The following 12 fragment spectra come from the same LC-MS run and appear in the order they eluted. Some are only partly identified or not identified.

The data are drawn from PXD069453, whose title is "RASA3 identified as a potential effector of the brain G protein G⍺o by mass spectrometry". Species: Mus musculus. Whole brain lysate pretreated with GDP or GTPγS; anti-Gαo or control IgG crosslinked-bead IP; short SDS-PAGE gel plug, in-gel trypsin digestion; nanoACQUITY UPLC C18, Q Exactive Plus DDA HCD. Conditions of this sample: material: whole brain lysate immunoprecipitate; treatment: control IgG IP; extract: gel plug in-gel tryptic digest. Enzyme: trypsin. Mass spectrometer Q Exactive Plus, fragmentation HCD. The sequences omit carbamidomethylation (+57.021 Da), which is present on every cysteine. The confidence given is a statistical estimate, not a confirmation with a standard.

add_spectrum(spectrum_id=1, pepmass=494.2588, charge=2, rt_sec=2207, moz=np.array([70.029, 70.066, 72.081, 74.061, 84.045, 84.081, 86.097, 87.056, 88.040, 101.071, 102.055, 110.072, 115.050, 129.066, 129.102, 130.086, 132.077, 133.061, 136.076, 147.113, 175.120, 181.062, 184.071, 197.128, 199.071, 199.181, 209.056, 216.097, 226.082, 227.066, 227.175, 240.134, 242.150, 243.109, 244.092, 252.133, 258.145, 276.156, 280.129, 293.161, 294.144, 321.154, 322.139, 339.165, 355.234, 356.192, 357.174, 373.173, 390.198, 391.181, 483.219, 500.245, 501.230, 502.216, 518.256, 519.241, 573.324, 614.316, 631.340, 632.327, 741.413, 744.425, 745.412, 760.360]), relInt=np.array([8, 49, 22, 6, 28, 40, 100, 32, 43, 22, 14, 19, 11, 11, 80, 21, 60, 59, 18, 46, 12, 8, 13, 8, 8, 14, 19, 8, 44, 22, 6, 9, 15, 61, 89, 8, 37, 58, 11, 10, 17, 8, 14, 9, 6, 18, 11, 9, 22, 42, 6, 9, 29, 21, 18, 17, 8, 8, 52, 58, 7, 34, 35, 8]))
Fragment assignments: 84.045 immonium E-H2O | 84.081 immonium K-NH3 | 86.097 immonium L/I | 87.056 a(1) | 101.071 immonium Q | 102.055 immonium E | 129.102 y(1)-H2O | 130.086 y(1)-NH3 | 147.113 y(1) | 226.082 b(2)-NH3 | 243.109 b(2) | 258.145 y(2)-H2O | 276.156 y(2) | 339.165 b(3)-NH3 | 355.234 internal QIL | 356.192 b(3) | 357.174 internal LQN(deam) | 373.173 y(3)-H2O | 391.181 y(3) | 501.230 y(4)-H2O | 502.216 y(4)-NH3 | 519.241 y(4) | 614.316 y(5)-H2O | 632.327 y(5) | 745.412 y(6)
Best hit: NQILQN(deam)EK
Confidence: 70%
Alternatives: N(deam)QILQNEK (15%); NQILQ(deam)NEK (5%)

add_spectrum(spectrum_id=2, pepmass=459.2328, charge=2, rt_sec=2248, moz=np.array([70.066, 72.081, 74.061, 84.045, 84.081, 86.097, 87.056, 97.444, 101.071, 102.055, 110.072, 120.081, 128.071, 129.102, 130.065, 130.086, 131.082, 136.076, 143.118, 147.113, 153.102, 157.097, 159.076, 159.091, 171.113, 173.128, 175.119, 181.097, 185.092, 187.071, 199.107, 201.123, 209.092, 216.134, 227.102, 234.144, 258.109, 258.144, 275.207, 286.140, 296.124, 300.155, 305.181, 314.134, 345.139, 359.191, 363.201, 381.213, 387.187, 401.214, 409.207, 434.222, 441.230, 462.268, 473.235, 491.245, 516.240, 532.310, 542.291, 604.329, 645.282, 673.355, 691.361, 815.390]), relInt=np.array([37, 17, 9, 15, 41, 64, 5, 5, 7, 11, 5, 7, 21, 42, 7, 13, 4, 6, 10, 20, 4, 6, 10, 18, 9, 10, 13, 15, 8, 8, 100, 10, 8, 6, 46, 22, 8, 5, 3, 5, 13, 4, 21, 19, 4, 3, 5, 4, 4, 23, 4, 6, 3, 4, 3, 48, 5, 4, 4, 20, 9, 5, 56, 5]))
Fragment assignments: 84.045 immonium E-H2O | 84.081 immonium K-NH3 | 86.097 immonium L/I | 102.055 immonium E | 128.071 a(1) | 129.102 y(1)-H2O | 130.086 y(1)-NH3 | 131.082 internal AS-CO | 143.118 internal LG-CO | 147.113 y(1) | 159.076 internal AS | 171.113 internal LG | 173.128 internal SL-CO | 187.071 internal GE | 199.107 a(2) | 201.123 internal SL | 209.092 b(2)-H2O | 216.134 y(2)-H2O | 227.102 b(2) | 234.144 y(2) | 258.109 internal GEA | 258.144 internal SLG | 286.140 a(3) | 296.124 b(3)-H2O | 300.155 internal LGE | 305.181 y(3) | 314.134 b(3) | 345.139 internal GEAS | 387.187 internal SLGE | 409.207 b(4)-H2O | 434.222 y(4) | 473.235 y(5)-H2O | 491.245 y(5) | 604.329 y(6) | 673.355 y(7)-H2O | 691.361 y(7)
Best hit: (+26)-EASLGEASK
Confidence: 85%
Mass error: +0.9 ppm
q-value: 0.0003

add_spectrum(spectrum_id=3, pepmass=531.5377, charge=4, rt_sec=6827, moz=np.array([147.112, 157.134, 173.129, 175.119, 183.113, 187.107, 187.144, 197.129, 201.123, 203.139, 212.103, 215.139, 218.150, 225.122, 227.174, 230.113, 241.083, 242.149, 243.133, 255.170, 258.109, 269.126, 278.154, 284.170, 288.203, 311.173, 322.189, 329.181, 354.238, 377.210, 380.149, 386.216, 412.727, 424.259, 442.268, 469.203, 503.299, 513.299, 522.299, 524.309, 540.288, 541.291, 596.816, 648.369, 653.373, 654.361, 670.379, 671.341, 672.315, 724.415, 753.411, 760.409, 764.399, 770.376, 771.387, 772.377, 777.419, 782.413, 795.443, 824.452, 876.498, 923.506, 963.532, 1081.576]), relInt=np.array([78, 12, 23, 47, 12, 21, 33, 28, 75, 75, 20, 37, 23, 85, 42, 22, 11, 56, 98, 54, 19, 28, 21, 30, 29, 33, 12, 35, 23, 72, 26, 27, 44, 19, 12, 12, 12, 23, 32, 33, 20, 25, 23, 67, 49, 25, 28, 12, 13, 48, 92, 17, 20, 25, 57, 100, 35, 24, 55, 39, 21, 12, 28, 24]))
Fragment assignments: 147.112 y(1) | 225.122 b(2)-NH3 | 242.149 b(2) | 284.170 y(2) | 311.173 b(3)-H2O | 329.181 b(3) | 424.259 b(4)-H2O | 442.268 b(4) | 540.288 y(4) | 541.291 y(10)++ | 653.373 y(5) | 724.415 y(6) | 782.413 b(7)-H2O | 795.443 y(7) | 923.506 y(8) | 1081.576 y(10)
Best hit: LQSIQETLQGTQAALQQHK as its M+1 isotope
Confidence: 99%
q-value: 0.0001

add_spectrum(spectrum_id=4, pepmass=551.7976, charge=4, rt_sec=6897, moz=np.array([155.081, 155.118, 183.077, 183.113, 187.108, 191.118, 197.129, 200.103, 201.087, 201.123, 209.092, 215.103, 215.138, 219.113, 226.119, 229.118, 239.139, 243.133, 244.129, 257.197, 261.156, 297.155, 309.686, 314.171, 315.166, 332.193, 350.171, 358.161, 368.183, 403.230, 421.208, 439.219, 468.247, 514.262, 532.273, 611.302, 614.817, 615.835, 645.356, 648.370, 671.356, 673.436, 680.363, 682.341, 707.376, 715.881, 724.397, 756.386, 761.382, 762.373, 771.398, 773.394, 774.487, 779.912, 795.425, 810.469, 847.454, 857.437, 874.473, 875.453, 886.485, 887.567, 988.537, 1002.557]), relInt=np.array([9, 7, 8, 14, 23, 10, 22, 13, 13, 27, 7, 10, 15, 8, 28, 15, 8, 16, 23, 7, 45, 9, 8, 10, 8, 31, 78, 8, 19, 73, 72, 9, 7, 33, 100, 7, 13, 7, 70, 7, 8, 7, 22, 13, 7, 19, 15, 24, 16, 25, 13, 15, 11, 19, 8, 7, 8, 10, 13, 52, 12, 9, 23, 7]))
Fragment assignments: 183.113 b(2)-H2O | 201.123 b(2) | 358.161 internal LED | 403.230 y(3) | 514.262 y(4)-H2O | 532.273 y(4) | 645.356 y(5) | 756.386 y(6)-NH3 | 779.912 y(13)-H2O++
Best hit: ISLDTPDFTDIVLQLEDIR as its M+1 isotope
Confidence: 90%
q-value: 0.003

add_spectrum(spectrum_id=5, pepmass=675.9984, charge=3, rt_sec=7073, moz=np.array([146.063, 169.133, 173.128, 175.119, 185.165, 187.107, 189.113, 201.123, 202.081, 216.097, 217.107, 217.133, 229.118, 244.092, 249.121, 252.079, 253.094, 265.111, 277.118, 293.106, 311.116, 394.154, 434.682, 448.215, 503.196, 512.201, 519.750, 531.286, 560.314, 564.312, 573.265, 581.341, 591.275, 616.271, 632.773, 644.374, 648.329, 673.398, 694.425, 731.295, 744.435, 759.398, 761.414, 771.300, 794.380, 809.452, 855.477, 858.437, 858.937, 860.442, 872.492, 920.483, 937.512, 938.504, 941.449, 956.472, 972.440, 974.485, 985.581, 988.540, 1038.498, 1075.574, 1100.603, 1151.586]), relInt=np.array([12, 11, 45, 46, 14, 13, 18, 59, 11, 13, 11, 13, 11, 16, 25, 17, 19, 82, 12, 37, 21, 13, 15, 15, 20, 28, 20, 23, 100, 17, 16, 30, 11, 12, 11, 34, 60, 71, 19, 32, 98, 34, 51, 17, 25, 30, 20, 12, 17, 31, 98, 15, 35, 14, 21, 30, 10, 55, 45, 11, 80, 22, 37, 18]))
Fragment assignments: 146.063 a(1) | 175.119 y(1) | 293.106 b(2)-H2O | 311.116 b(2) | 394.154 b(3)-H2O | 512.201 b(8)-H2O++ | 560.314 y(5) | 632.773 b(10)-H2O++ | 673.398 y(6) | 744.435 y(7) | 858.437 y(15)++ | 858.937 y(15)++ isotope | 872.492 y(8) | 985.581 y(9) | 1100.603 y(10)
Best hit: (ac)-MHTTFEHDIQALGTQVR
Confidence: 80%

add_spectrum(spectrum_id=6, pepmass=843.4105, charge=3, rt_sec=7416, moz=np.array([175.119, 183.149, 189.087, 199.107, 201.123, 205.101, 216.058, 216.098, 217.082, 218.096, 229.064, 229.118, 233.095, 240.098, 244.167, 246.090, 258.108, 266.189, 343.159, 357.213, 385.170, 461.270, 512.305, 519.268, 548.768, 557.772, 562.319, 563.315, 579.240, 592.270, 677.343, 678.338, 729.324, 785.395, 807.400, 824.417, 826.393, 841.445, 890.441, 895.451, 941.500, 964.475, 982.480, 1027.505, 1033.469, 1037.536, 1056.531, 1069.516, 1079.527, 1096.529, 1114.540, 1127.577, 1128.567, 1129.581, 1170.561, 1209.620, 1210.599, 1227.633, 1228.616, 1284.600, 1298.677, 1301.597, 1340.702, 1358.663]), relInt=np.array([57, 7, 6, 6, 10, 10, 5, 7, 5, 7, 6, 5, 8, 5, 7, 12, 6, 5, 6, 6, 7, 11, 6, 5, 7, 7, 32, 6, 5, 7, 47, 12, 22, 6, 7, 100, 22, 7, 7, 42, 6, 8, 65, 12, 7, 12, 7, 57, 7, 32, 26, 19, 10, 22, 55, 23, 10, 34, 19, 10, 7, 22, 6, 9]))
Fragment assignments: 189.087 internal TS | 201.123 internal SL | 205.101 internal MT-CO | 216.098 internal SQ | 217.082 internal DT | 229.118 internal DL | 233.095 internal MT | 266.189 b(2)-H2O | 343.159 internal DLN | 357.213 y(3)-NH3 | 461.270 y(4) | 512.305 b(4) | 548.768 b(10)-H2O++ | 557.772 b(10)++ | 562.319 y(5) | 677.343 y(6) | 807.400 y(7)-NH3 | 824.417 y(7) | 841.445 b(7) | 895.451 y(8) | 964.475 y(9)-H2O | 982.480 y(9) | 1027.505 b(9) | 1069.516 y(10) | 1096.529 b(10)-H2O | 1114.540 b(10) | 1170.561 y(11) | 1209.620 b(11)-H2O | 1210.599 b(11)-NH3 | 1227.633 b(11) | 1284.600 y(12)-NH3 | 1301.597 y(12) | 1358.663 b(12)
Best hit: (ac)-LKDLNSQADSLMTSSAFDTSQVK
Confidence: 50%

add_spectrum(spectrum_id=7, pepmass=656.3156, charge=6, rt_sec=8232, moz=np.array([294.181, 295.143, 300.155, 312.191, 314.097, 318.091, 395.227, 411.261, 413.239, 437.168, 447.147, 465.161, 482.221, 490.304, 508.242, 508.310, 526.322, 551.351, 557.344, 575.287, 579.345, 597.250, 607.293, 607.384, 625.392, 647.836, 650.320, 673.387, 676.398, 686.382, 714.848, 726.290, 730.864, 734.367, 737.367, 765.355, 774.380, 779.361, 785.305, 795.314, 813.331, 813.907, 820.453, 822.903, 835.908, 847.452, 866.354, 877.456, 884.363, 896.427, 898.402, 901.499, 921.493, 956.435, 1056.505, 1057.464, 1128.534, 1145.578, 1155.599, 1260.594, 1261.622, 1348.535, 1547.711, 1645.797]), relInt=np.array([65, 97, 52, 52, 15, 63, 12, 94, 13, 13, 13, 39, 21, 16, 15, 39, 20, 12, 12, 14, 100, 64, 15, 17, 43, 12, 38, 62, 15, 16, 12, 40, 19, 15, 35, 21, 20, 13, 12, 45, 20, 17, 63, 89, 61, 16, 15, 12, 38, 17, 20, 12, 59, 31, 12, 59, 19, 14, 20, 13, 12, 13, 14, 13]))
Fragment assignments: 294.181 b(3)-H2O | 312.191 b(3) | 318.091 internal SDD | 395.227 b(4)-H2O | 411.261 internal PTLV | 413.239 b(4) | 465.161 internal FSDD | 482.221 internal PPSAE | 508.310 b(5)-H2O | 526.322 b(5) | 557.344 y(6) | 579.345 internal PTLVPA | 597.250 internal PPSAED | 607.384 b(6)-H2O | 625.392 b(6) | 686.382 y(7) | 730.864 y(14)++ | 774.380 y(15)++ | 813.907 y(16)-H2O++ | 822.903 y(16)++ | 901.499 y(9) | 1145.578 y(11) | 1260.594 y(12)
Best hit: TLPTLVPAPPSAEDESAFSDDFPSSLDEDSKEGGAKPK as its M+1 isotope
Confidence: 90%
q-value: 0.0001

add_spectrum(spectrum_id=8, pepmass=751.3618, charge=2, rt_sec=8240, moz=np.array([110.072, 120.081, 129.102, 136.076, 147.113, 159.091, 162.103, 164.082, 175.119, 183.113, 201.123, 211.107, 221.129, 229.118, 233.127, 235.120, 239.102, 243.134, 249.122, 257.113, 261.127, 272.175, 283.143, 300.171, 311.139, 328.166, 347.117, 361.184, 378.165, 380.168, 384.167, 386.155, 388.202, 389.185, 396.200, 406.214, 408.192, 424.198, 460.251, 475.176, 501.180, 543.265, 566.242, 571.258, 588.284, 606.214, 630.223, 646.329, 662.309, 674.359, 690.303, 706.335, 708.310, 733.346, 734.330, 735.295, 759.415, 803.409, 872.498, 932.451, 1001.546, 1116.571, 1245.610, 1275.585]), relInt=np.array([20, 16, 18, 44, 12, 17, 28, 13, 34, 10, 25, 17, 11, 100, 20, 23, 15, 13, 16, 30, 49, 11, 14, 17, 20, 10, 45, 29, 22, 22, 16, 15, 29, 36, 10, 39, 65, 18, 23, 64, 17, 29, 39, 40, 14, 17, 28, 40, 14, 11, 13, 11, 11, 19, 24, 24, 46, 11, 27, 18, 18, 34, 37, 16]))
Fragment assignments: 159.091 immonium W | 175.119 y(1) | 229.118 a(2) | 239.102 b(2)-H2O | 257.113 b(2) | 361.184 y(3) | 386.155 b(3) | 460.251 y(4) | 501.180 b(4) | 630.223 b(5) | 646.329 y(5) | 759.415 y(6) | 872.498 y(7) | 1001.546 y(8) | 1116.571 y(9) | 1245.610 y(10)
Best hit: (ac)-DVEDEILWVGER
Confidence: 80%

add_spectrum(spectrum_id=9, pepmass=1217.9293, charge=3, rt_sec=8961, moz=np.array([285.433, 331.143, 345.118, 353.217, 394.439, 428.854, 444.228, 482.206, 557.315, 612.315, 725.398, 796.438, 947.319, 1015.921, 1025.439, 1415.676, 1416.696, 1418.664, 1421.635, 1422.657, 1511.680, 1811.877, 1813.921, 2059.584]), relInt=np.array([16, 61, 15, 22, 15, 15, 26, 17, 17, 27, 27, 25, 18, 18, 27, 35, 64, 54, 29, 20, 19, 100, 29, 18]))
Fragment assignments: 331.143 b(3) | 444.228 b(4) | 557.315 b(5) | 796.438 b(8)-H2O | 1415.676 y(15) | 1418.664 y(28)++ | 1811.877 y(19)
Best hit: GLCLLASVPSCVEDLSHPVAEPGSSQAGSISNTGPR as its M+2 isotope
Confidence: 60%

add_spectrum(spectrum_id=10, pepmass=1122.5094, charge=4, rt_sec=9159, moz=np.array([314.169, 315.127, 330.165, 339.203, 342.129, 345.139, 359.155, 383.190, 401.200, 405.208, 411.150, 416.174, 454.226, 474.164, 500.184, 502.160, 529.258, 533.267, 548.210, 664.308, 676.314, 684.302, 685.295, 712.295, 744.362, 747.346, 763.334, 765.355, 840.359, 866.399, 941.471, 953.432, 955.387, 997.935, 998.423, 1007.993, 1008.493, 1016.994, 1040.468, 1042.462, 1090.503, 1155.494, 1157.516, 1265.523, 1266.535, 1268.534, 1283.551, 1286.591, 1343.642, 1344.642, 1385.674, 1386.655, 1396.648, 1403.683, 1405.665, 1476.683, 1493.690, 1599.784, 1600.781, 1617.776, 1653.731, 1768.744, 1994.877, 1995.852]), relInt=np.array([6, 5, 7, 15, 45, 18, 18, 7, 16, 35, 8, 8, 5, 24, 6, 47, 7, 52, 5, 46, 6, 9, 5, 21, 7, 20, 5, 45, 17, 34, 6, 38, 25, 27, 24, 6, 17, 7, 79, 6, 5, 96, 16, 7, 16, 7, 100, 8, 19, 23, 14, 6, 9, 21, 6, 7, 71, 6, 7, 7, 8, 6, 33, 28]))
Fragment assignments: 314.169 b(3) | 315.127 internal DQA | 330.165 internal EVT | 339.203 internal PIQ | 342.129 internal PED | 345.139 internal TDQ | 359.155 internal QTE | 383.190 b(4)-H2O | 401.200 b(4) | 405.208 y(3) | 416.174 internal TDQA | 454.226 internal PIQD | 502.160 internal PEDC | 533.267 y(4) | 548.210 internal PSS(ph)PV | 664.308 y(5) | 712.295 internal PEDCPI | 744.362 b(14)-NH3++ | 747.346 y(13)++ | 765.355 y(6) | 866.399 y(7) | 953.432 y(8) | 997.935 y(17)++ | 1007.993 b(19)-H2O++ | 1008.493 b(19)-NH3++ | 1016.994 b(19)++ | 1040.468 y(9) | 1155.494 y(10) | 1266.535 y(11)-NH3 | 1283.551 y(11) | 1286.591 b(12)-H2O | 1385.674 b(13)-H2O | 1386.655 b(13)-NH3 | 1396.648 y(12) | 1403.683 b(13) | 1493.690 y(13) | 1599.784 b(15)-H2O | 1600.781 b(15)-NH3 | 1617.776 b(30)-H3PO4++ | 1653.731 y(14) | 1768.744 y(15)
Best hit: EIASPSS(ph)PVKVEVTITDQALESMPEDCPIQDSSTTMQTER
Confidence: 65%
Alternatives: EIAS(ph)PSSPVKVEVTITDQALESMPEDCPIQDSSTTMQTER (10%); EIASPS(ph)SPVKVEVTITDQALESMPEDCPIQDSSTTMQTER (10%)

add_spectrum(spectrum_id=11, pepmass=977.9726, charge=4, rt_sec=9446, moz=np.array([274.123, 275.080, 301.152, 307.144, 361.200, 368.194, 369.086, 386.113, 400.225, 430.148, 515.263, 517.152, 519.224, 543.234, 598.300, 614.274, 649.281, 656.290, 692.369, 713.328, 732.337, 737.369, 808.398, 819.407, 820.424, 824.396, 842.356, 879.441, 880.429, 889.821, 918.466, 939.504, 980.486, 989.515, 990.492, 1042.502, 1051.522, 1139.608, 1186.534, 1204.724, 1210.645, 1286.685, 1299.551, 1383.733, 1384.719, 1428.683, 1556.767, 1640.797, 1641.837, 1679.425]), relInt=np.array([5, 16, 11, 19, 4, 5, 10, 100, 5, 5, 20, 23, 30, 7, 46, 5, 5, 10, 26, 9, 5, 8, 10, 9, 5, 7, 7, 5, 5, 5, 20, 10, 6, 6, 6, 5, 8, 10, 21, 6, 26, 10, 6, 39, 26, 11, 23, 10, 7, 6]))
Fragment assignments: 361.200 y(2) | 368.194 internal PAAQ | 515.263 b(5) | 692.369 y(12)++ | 819.407 y(6) | 824.396 b(8) | 918.466 y(7) | 989.515 y(8) | 1286.685 y(11) | 1383.733 y(12) | 1556.767 b(15)-NH3 | 1640.797 y(14)
Best hit: FPAAQPPDPN(deam)QPAKIETDYWPCPPSLAVVETEWR as its M+1 isotope
Confidence: 55%
Alternatives: FPAAQPPDPNQPAKIETDYWPCPPSLAVVETEWR as its M+2 isotope (20%); FPAAQPPDPNQ(deam)PAKIETDYWPCPPSLAVVETEWR as its M+1 isotope (15%)

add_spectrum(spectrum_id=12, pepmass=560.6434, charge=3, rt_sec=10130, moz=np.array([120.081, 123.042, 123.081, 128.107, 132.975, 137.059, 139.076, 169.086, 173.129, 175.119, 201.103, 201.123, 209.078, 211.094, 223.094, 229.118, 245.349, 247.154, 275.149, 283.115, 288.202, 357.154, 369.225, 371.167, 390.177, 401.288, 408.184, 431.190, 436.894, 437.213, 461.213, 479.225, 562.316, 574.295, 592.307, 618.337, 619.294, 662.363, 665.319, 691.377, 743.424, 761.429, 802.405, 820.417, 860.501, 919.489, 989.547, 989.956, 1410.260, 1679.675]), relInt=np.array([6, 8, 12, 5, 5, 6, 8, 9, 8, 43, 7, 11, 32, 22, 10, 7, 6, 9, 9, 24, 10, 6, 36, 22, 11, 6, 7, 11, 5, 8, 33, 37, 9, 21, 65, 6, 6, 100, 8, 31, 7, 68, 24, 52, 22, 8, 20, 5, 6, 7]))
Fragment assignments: 128.107 a(1) | 173.129 internal VT-CO | 175.119 y(1) | 201.123 internal VT | 229.118 internal VE | 275.149 b(2)-H2O | 288.202 y(2) | 390.177 b(3)-H2O | 401.288 y(3) | 408.184 b(3) | 437.213 internal HDAI | 461.213 b(4)-H2O | 479.225 b(4) | 574.295 b(5)-H2O | 592.307 b(5) | 662.363 y(5) | 691.377 b(6) | 743.424 y(6)-H2O | 761.429 y(6) | 802.405 b(7)-H2O | 820.417 b(7) | 860.501 y(7) | 919.489 b(8) | 989.547 y(8)
Best hit: (ac)-LHDAIVEVVTCLLR
Confidence: 90%
Mass error: +0.4 ppm
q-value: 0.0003